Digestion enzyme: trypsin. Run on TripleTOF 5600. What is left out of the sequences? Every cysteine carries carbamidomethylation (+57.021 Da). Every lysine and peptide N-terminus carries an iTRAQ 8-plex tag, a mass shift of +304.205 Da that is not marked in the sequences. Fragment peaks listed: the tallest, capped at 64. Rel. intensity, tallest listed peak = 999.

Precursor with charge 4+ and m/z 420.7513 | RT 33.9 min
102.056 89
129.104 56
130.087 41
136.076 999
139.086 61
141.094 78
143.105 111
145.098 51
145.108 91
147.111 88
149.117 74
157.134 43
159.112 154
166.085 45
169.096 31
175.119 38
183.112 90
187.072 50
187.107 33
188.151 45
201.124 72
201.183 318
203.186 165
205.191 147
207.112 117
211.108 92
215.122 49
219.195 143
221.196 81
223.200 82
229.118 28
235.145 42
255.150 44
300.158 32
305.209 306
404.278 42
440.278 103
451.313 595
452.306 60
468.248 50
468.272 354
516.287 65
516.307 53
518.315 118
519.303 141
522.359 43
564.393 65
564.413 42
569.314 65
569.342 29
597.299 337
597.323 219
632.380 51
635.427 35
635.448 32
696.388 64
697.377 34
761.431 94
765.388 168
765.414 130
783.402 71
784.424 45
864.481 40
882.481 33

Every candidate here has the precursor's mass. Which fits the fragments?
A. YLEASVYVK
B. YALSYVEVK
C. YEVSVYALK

Option C.

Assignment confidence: confident, 99%
Ion assignments: y1 +K (451.313) | y2 +L (564.393) | y3 +A (635.448) | b1 +Y (468.272) | b2 +E (597.323) | b3 +V (696.388) | b4 +S (783.402) | b5 +V (882.481) | b4-H2O (765.414) | b5-H2O (864.481) | a1 (440.278) | a2 (569.314) | imm(Y) (136.076) | cleaved tag (305.209)